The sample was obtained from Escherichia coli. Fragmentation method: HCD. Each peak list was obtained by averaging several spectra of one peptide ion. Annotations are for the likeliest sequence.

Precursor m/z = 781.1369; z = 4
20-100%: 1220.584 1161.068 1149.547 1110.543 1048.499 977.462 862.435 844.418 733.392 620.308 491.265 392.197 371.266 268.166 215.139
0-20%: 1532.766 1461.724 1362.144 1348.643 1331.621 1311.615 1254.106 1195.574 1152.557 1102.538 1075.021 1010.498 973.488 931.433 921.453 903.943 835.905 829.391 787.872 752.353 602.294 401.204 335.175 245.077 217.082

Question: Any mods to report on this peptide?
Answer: No, nothing to report.

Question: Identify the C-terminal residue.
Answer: Lysine [K].

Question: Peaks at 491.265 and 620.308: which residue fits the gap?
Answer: Peak-to-peak difference 129.043; matches glutamate (E), residue mass 129.043.

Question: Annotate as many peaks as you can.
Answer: y3 +MGK at 335.18; y4 +G at 392.20; y5 +V at 491.27; y6 +E at 620.31; y7 +L at 733.39; y8 +E at 862.44; y9 +D at 977.46; y10 +A at 1048.50; y11 +T at 1149.55; y12 +A at 1220.58; y13 +Q at 1348.64; y14 +I at 1461.72; y15 +A at 1532.77; y17^2+ +HH at 903.94; y19^2+ +NV at 1010.50; y20^2+ +E at 1075.02; y21^2+ +A at 1110.54; y22^2+ +T at 1161.07; y23^2+ +W at 1254.11; y24^2+ +D at 1311.62; y25^2+ +T at 1362.14; b2 +LT at 215.14; b10 at 1102.54; y6-18 at 602.29; y8-18 at 844.42; y13-17 at 1331.62; y22-17^2+ at 1152.56; b3-18 at 268.17; TD internal at 217.08; DE internal at 245.08; AITD internal at 401.20

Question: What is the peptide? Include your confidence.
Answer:
1. LTAITDWTAENVHHAIQATADELEVGMGK	99%

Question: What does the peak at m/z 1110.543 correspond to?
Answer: The identity of the m/z 1110.543 peak is y21^2+: the last 21 residues (AENVHHAIQATADELEVGMGK), charge 2+.

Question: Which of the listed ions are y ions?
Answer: y3, y4, y5, y6, y7, y8, y9, y10, y11, y12, y13, y14, y15, y17, y19, y20, y21, y22, y23, y24 and y25.